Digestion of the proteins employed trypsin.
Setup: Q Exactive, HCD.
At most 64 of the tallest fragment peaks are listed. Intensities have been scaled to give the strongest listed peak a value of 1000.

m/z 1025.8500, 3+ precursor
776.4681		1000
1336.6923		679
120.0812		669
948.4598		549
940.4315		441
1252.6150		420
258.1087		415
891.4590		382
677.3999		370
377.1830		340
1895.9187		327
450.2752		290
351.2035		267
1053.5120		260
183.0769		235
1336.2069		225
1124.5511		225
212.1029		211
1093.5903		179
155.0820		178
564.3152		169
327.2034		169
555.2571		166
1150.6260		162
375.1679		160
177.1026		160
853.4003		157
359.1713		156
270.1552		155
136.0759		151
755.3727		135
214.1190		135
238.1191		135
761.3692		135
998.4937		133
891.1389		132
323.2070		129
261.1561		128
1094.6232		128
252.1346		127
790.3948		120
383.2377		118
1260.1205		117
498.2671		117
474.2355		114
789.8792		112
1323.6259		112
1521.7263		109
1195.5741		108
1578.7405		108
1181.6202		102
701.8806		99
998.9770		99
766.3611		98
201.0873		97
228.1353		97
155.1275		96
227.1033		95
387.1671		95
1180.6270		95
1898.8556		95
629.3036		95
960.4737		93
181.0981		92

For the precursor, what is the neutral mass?
By the relation M = (m/z − 1.00728) × 3, M is 3074.528 Da.

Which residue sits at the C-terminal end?
K, that is, lysine.

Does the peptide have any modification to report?
Yes, specifically a heavy SILAC label on K31.

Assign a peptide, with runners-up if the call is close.
1. EAGFPPGVVNIVPGYGPTAGAAISSHMDIDK(+8.01)	99%

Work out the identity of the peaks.
155.13,y_1
270.16,y_2
383.24,y_3
498.27,y_4
629.30,y_5
766.36,y_6
853.40,y_7
940.43,y_8
1053.51,y_9
1124.55,y_10
1195.57,y_11
1252.62,y_12
1323.63,y_13
1521.73,y_15
761.37,y_15++
1578.74,y_16
789.88,y_16++
1895.92,y_19
948.46,y_19++
1336.21,y_27++
201.09,b_2
258.11,b_3
755.37,b_8
1180.63,b_12
375.17,y_6-NH3++
183.08,b_2-H2O
387.17,b_4-H2O
155.08,internal PG
214.12,internal VN
228.14,internal NI
252.13,internal PPG
327.20,internal VNI
351.20,internal PPGV
564.32,internal PPGVVN
120.08,imm(F)
136.08,imm(Y)
1181.62,b_12 iso1

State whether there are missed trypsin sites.
It has none.